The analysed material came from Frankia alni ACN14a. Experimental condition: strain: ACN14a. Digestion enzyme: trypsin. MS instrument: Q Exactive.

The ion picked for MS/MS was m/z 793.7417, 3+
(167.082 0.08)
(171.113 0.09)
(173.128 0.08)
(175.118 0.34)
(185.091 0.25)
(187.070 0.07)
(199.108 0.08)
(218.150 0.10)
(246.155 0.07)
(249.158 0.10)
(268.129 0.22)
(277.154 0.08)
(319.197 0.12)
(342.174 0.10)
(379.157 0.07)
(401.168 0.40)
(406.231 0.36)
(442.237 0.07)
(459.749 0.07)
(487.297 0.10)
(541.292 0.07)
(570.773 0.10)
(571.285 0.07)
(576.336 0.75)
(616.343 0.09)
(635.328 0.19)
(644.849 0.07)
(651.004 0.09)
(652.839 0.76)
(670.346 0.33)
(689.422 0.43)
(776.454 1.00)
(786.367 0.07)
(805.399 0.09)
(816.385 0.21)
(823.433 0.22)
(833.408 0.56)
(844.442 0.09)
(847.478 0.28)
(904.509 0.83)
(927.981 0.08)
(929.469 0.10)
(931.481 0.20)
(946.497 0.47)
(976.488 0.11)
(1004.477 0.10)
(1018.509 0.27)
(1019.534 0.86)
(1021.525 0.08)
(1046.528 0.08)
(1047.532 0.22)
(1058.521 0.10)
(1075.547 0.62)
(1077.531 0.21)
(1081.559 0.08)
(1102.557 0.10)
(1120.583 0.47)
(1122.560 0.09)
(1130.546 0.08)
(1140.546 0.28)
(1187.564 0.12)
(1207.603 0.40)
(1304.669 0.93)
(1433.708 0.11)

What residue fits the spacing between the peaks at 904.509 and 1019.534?
It works out to 115.025, which fits aspartate (D) (residue mass 115.027).

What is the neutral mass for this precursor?
2378.203 Da, i.e. (m/z − 1.00728) × 3.

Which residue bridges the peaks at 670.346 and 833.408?
The peaks are 163.062 apart, matching tyrosine (Y) with residue mass 163.063.

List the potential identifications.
{"VKNAAGEYIEPSTDGASLGLSTAK": "confident, 99%"}

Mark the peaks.
167.082 [int. PS-H2O], 171.113 [int. LG], 185.091 [int. PS], 187.070 [int. GE], 218.150 [y_2], 249.158 [int. YI-CO], 277.154 [int. YI], 319.197 [y_3], 401.168 [int. PSTD], 406.231 [y_4], 576.336 [y_6], 652.839 [y_14++], 670.346 [b_7], 689.422 [y_7], 776.454 [y_8], 816.385 [b_8-NH3], 833.408 [b_8], 847.478 [y_9], 904.509 [y_10], 929.469 [b_9-NH3], 946.497 [b_9], 1019.534 [y_11], 1058.521 [b_10-NH3], 1075.547 [b_10], 1102.557 [y_12-H2O], 1120.583 [y_12], 1207.603 [y_13], 1304.669 [y_14], 1433.708 [y_15]